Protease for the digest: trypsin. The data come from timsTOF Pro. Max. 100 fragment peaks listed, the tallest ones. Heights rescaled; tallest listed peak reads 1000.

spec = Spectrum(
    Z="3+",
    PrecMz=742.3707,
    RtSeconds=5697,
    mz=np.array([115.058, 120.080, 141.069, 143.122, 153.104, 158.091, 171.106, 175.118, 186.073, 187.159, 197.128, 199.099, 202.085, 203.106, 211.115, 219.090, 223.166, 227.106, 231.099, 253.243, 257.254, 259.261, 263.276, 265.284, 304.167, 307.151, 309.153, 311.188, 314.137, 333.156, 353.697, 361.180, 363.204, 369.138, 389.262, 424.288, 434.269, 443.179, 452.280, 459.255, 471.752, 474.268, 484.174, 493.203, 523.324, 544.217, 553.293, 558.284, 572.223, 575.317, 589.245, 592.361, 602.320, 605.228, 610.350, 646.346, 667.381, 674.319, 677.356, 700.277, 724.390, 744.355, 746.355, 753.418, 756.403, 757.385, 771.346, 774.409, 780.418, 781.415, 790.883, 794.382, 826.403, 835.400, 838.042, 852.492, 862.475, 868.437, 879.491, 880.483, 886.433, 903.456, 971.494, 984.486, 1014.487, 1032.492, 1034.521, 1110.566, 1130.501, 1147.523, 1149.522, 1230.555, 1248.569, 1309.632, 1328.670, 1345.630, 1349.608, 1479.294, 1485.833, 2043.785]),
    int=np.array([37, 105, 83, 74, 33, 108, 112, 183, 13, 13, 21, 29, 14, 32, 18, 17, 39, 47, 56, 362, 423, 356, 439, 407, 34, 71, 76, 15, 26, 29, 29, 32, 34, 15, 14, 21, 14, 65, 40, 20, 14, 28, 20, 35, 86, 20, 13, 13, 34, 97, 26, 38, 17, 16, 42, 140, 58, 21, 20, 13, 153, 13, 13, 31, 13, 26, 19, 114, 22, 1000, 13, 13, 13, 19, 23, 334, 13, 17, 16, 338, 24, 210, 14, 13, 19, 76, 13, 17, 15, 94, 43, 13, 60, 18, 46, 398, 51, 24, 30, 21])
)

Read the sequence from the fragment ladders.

The precursor at m/z 742.3707 with charge 3+ has a neutral mass of 2224.090 Da.

y series, C-terminal residue first, counted from water plus a proton (19.018):
y1 175.118: +156.100 = R
y2 304.167: +129.049 = E
y4 474.268: +170.101 = tentatively A + V, or G + L/I, order unknown
y5 575.317: +101.049 = T
y6 646.346: +71.029 = A
y7 774.409: +128.063 = Q
y8 903.456: +129.047 = E
y9 1032.492: +129.036 = E
y10 1147.523: +115.031 = D
y11 1248.569: +101.046 = T
y12 1345.630: +97.061 = P
Between the last y ion and the whole peptide (MH+): 879.47 = a gap that this step does not resolve

b ions: N-terminus first, starting mass one proton (1.007):
b1 452.280: +451.273 = F with the terminal +304.21
b2 523.324: +71.044 = A
b3 610.350: +87.026 = S
b4 667.381: +57.031 = G
b5 724.390: +57.009 = G
b6 781.415: +57.025 = G
b7 880.483: +99.068 = V

The steps fix [TMTpro]-FASGGGVPTDEEQAT<170.101>ER, where a mass stands for residues that they leave open.

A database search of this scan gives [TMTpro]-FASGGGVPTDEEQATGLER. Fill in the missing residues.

Gap 170.101 -> GL (170.106)
Total: 2224.093 Da calculated, 2224.090 Da from the precursor.

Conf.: confident, 99%
Peak labels:
m/z 120.08: Imm-F
m/z 158.09: y(1)-NH3
m/z 175.12: y(1)
m/z 197.13: internal VP
m/z 304.17: y(2)
m/z 314.14: internal PTD
m/z 424.29: a(1)
m/z 443.18: internal PTDE
m/z 452.28: b(1)
m/z 474.27: y(4)
m/z 523.32: b(2)
m/z 558.28: y(5)-NH3
m/z 572.22: internal PTDEE
m/z 575.32: y(5)
m/z 610.35: b(3)
m/z 646.35: y(6)
m/z 667.38: b(4)
m/z 700.28: internal PTDEEQ
m/z 724.39: b(5)
m/z 753.42: a(6)
m/z 756.40: y(7)-H2O
m/z 757.39: y(7)-NH3
m/z 771.35: y(15)-NH3²⁺
m/z 774.41: y(7)
m/z 781.42: b(6)
m/z 852.49: a(7)
m/z 862.48: b(7)-H2O
m/z 880.48: b(7)
m/z 886.43: y(8)-NH3
m/z 903.46: y(8)
m/z 1014.49: y(9)-H2O
m/z 1032.49: y(9)
m/z 1130.50: y(10)-NH3
m/z 1147.52: y(10)
m/z 1230.56: y(11)-H2O
m/z 1248.57: y(11)
m/z 1345.63: y(12)